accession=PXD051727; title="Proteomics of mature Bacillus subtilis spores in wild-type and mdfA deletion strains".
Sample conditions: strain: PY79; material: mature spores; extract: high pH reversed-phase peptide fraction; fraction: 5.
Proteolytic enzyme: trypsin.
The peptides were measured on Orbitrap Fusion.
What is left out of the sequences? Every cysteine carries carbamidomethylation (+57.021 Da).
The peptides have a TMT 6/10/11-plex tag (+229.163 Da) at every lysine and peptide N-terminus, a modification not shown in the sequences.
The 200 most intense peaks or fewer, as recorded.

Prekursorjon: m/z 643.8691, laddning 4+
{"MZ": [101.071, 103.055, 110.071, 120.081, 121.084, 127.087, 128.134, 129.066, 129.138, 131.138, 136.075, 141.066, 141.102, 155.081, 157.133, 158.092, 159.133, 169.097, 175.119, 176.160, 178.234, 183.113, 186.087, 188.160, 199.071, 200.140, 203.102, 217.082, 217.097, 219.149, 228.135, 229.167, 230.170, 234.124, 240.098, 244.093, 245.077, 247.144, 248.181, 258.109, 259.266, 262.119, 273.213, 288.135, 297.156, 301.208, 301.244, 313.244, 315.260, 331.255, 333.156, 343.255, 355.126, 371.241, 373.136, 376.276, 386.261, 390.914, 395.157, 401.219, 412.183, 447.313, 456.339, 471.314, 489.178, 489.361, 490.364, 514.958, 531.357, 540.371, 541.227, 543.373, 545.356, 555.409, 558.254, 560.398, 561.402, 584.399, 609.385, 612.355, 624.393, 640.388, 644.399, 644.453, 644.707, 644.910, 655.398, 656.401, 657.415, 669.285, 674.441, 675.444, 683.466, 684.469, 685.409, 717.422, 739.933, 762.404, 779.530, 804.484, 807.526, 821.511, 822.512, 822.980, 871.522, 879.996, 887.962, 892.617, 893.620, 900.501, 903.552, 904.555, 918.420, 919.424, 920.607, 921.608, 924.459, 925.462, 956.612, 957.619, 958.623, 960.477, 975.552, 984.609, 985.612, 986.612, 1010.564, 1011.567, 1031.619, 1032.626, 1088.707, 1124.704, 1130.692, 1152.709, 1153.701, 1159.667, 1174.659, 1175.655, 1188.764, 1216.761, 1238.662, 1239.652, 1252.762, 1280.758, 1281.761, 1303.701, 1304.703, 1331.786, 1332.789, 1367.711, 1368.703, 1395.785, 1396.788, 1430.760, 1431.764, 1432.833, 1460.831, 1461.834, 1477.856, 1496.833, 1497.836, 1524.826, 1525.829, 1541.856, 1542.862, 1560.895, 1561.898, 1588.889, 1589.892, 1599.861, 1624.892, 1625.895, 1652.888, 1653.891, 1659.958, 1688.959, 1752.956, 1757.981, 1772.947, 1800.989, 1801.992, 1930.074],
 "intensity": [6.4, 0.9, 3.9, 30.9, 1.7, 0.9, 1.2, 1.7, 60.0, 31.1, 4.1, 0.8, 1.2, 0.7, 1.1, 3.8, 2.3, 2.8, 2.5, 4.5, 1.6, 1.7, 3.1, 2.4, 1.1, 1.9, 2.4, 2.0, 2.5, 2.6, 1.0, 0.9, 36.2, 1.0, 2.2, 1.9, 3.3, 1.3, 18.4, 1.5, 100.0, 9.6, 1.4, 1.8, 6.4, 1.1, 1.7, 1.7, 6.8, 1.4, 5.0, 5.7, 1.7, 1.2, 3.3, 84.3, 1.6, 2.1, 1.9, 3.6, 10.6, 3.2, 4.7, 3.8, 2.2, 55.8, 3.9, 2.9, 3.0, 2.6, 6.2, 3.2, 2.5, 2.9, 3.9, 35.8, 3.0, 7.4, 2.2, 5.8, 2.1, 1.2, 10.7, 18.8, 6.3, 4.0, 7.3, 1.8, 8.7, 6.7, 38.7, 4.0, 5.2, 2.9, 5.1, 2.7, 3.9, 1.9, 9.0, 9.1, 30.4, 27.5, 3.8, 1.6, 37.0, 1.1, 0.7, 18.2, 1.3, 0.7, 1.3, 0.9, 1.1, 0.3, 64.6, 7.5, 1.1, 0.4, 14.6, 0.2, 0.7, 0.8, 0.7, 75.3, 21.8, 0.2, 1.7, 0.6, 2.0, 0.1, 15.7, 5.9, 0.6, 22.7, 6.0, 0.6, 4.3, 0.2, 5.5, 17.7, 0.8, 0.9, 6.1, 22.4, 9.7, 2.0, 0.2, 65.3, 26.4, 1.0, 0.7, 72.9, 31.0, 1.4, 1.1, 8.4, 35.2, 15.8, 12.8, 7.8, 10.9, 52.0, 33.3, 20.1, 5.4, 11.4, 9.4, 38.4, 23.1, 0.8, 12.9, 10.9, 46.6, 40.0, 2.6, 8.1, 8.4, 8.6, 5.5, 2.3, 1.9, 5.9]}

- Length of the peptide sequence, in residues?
  The peptide is 16 residues long.

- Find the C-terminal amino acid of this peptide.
  Lysine (K).

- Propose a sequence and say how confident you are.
  M(ox)KHLPAQDEQVFNAIK [99%]

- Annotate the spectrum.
  101.071 -> Imm-Q; 110.071 -> Imm-H; 120.081 -> Imm-F; 121.084 -> Imm-F+i; 128.134 -> tag reporter; 129.138 -> tag reporter; 131.138 -> tag reporter; 141.102 -> internal PA-28; 158.092 -> internal NA-28; 169.097 -> internal PA; 186.087 -> internal NA; 200.140 -> internal QV-28; 217.082 -> internal DE-28; 219.149 -> internal VF-28; 228.135 -> internal QV; 230.170 -> intact tag; 234.124 -> internal FN-28; 240.098 -> internal EQ-18; 244.093 -> internal QD; 245.077 -> internal DE; 247.144 -> internal VF; 258.109 -> internal EQ; 262.119 -> internal FN; 297.156 -> internal PAQ; 333.156 -> internal FNA; 355.126 -> internal QDE-18; 373.136 -> internal QDE; 376.276 -> y1; 412.183 -> internal PAQD; 489.361 -> y2; 490.364 -> y2+i; 541.227 -> internal PAQDE; 543.373 -> y3-17; 560.398 -> y3; 561.402 -> y3+i; 657.415 -> y4-17; 669.285 -> internal PAQDEQ; 674.441 -> y4; 675.444 -> y4+i; 804.484 -> y5-17; 807.526 -> b3-64; 821.511 -> y5; 822.512 -> y5+i; 871.522 -> b3; 903.552 -> y6-17; 904.555 -> y6-17+i; 920.607 -> b4-64; 921.608 -> b4-64+i; 956.612 -> a4; 957.619 -> a4+i; 984.609 -> b4; 985.612 -> b4+i; 986.612 -> b4+2i; 1031.619 -> y7-17; 1032.626 -> y7-17+i; 1088.707 -> b6-64; 1124.704 -> a6; 1152.709 -> b6; 1159.667 -> y8-18; 1216.761 -> b7-64; 1252.762 -> a7; 1280.758 -> b7; 1281.761 -> b7+i; 1331.786 -> b8-64; 1332.789 -> b8-64+i; 1395.785 -> b8; 1396.788 -> b8+i; 1460.831 -> b9-64; 1461.834 -> b9-64+i; 1496.833 -> a9; 1497.836 -> a9+i; 1524.826 -> b9; 1525.829 -> b9+i; 1588.889 -> b10-64; 1589.892 -> b10-64+i; 1624.892 -> a10; 1625.895 -> a10+i; 1652.888 -> b10; 1653.891 -> b10+i

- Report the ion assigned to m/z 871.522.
  The peak at m/z 871.522 belongs to b3, i.e. the first 3 residues (MKH), charge 1+.